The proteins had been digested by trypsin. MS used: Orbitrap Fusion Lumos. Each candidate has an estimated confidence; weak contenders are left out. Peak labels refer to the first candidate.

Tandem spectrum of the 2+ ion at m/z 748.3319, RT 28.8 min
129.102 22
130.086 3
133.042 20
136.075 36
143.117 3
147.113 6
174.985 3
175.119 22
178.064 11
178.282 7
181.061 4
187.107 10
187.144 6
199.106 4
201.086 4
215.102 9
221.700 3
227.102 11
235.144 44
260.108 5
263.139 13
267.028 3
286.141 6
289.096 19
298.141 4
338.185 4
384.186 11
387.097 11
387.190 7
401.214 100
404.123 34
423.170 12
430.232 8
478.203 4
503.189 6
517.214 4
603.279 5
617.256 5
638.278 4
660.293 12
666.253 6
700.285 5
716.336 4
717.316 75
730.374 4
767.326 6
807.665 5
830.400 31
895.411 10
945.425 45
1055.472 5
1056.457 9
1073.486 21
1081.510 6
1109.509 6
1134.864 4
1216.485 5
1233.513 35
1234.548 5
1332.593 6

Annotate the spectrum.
{"y1": 175.119, "y3": 401.214, "y5": 603.279, "y6": 660.293, "y7": 717.316, "y8": 830.400, "y9": 945.425, "y10": 1073.486, "y11": 1233.513, "y11 2+": 617.256, "y12": 1332.593, "b2": 263.139, "b3": 423.170, "b5": 666.253, "y3-NH3": 384.186, "y7-NH3": 700.285, "y10-H2O": 1055.472, "y10-NH3": 1056.457, "y11-NH3": 1216.485, "a2": 235.144, "internal PE-CO": 199.106, "internal PE": 227.102, "internal VC(cam)": 260.108, "internal DIG": 286.141, "internal C(cam)Q": 289.096, "internal C(cam)QD": 404.123, "internal VC(cam)QD": 503.189, "imm C(cam)": 133.042, "imm Y": 136.075}

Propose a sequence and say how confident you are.
YVC(cam)QDIGGSDPER
Assignment confidence: confident, 99%

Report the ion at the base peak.
m/z 401.214 corresponds to y3, i.e. the last 3 residues (PER), charge 1+.

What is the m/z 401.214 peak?
Identity of m/z 401.214: y3 - the last 3 residues (PER), charge 1+.